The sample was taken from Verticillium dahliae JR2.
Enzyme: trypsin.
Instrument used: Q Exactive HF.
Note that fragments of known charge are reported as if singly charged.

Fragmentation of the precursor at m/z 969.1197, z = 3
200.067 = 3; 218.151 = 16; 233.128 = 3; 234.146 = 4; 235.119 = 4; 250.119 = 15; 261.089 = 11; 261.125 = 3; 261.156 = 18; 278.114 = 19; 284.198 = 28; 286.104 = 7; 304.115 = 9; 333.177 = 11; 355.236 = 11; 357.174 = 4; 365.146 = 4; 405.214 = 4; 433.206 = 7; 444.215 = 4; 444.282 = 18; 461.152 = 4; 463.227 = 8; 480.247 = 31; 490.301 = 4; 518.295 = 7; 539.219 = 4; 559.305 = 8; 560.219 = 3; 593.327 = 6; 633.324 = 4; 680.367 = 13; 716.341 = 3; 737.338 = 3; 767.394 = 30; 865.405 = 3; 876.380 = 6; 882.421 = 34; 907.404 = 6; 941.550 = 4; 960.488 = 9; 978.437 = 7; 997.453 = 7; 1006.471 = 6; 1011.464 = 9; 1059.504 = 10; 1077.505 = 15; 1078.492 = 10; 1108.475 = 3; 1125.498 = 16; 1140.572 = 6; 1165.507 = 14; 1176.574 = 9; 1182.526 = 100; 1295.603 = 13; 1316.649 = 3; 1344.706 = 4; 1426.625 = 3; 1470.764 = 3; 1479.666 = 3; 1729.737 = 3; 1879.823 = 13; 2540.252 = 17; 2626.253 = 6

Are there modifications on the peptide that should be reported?
Yes. Modification(s): deamidation on N20.

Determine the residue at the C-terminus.
K, that is, lysine.

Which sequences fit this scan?
1. GILAYTEDDVVSTDMIGNEN[Deamidated]SSIFDAK: 99%

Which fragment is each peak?
218.151 y2
284.198 b3
286.104 internal STD-H2O
304.115 internal STD
333.177 y3
355.236 b4
433.206 y8-NH3++
461.152 internal TEDD
463.227 y4-NH3
480.247 y4
490.301 a5
518.295 b5
593.327 y5
680.367 y6
767.394 y7
865.405 y8-NH3
882.421 y8
978.437 b9
1011.464 y9
1059.504 b10-H2O
1077.505 b10
1108.475 y10-NH3
1125.498 y10
1165.507 y11-NH3
1176.574 b11
1182.526 y11
1295.603 y12
1426.625 y13
1479.666 b14
1729.737 y16